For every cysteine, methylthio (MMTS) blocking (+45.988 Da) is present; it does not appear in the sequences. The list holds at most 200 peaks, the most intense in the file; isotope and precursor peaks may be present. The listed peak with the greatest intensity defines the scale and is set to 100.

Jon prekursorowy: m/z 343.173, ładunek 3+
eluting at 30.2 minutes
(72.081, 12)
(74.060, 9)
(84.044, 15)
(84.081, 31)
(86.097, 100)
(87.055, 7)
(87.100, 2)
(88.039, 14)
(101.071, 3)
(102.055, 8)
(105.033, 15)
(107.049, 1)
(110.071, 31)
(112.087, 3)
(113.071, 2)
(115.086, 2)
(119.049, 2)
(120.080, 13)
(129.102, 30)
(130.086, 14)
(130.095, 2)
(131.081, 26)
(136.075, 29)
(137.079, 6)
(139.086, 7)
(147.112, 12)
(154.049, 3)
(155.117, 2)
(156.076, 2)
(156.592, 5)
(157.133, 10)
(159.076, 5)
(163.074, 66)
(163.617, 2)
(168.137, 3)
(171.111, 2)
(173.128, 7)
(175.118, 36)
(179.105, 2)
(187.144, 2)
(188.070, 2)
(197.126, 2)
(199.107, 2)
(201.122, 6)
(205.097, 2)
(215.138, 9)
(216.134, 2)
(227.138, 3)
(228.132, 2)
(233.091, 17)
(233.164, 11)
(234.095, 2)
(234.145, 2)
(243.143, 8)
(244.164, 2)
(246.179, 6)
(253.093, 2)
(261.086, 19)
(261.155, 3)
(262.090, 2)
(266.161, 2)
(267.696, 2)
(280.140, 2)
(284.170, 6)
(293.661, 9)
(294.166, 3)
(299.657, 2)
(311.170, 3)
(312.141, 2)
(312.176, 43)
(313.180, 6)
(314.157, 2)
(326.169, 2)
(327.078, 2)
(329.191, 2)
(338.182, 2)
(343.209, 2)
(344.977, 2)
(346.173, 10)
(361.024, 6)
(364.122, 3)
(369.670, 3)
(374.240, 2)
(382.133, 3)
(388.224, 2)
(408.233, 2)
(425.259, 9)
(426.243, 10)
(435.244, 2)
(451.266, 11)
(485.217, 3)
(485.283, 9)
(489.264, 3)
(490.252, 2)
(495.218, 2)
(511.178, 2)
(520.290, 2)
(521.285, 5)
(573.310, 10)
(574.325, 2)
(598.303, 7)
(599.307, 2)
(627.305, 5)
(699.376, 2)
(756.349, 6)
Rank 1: SALEHN(deam)EVK
Match confidence: 0.70
Neutral mass: 1026.497 Da
What each peak is: y1 at 147.112 | y1(2+) at 74.060 | y2 at 246.179 | y4 at 490.252 | y5 at 627.305 | y5(2+) at 314.157 | y6 at 756.349 | b2 at 159.076 | y1-18 at 129.102 | y1-17 at 130.086 | y6-18(2+) at 369.670 | a2 at 131.081 | a3 at 244.164 | internal EHN(deam)-18 at 364.122 | internal EHN(deam) at 382.133 | internal LEHN(deam) at 495.218 | internal EHN(deam)E at 511.178 | immonium V at 72.081 | immonium E-18 at 84.044 | immonium K-17 at 84.081 | immonium L/I at 86.097 | immonium E at 102.055 | immonium H at 110.071 | immonium L/I iso1 at 87.100

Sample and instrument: The biological material was derived from Saccharomyces cerevisiae. Conditions of this sample: material: whole cell lysate, affinity pulldown eluate; medium: YPD; time: mid-exponential phase. The enzyme used for digestion was trypsin. Instrument = Q Exactive.